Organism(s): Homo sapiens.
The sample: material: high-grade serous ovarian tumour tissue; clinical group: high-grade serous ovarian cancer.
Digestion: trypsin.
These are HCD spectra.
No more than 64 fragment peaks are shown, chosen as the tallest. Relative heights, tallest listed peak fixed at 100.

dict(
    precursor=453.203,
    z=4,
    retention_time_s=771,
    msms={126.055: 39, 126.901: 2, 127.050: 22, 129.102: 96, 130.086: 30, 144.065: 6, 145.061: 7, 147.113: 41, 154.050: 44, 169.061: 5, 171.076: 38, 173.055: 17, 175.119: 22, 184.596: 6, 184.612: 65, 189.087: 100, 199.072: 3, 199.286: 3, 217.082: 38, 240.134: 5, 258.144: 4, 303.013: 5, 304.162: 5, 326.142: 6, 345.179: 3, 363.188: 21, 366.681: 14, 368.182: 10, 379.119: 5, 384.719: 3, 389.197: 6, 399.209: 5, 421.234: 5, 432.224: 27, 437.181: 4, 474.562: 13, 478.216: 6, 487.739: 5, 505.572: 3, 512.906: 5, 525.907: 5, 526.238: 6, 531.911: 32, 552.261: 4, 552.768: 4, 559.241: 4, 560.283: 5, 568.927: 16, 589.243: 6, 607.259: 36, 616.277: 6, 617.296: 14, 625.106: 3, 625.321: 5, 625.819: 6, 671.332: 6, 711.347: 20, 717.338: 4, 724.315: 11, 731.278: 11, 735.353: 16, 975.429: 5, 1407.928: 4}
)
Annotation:
- y1 +K, 147.113
- y3 +SE, 363.188
- y4 +D, 478.216
- y5 +E, 607.259
- y6 +K, 735.353
- y6^2, 368.182
- y7^2 +K, 432.224
- y10^2 +KEE, 625.321
- y12^2 +GD, 711.347
- y12^3, 474.562
- y13^3 +D, 512.906
- y14^3 +G, 531.911
- b2 +SE, 217.082
- b13^2, 724.315
- y1-18, 129.102
- y1-17, 130.086
- y2-18, 258.144
- y3-18, 345.179
- y5-18, 589.243
- y6-18, 717.338
- y8-18^2, 487.739
- y9-18^2, 552.261
- b2-18, 199.072
- a2, 189.087
- internal GD-28, 145.061
- internal GD, 173.055
- y10^2+i, 625.819
Best hit: SEGDGDKEEKKEDSEK 99%
Formula: C71H116N20O35 | Calculated mass: 1808.7912 Da | Bonds covered: 10 of 15 | From protein: Serrate RNA effector molecule homolog (SRRT, Q9BXP5) | Precursor neutral mass: 1808.783 Da | Order not fixed by the main ion series: S1-E2, G5-D6, K7-E9, S14-E15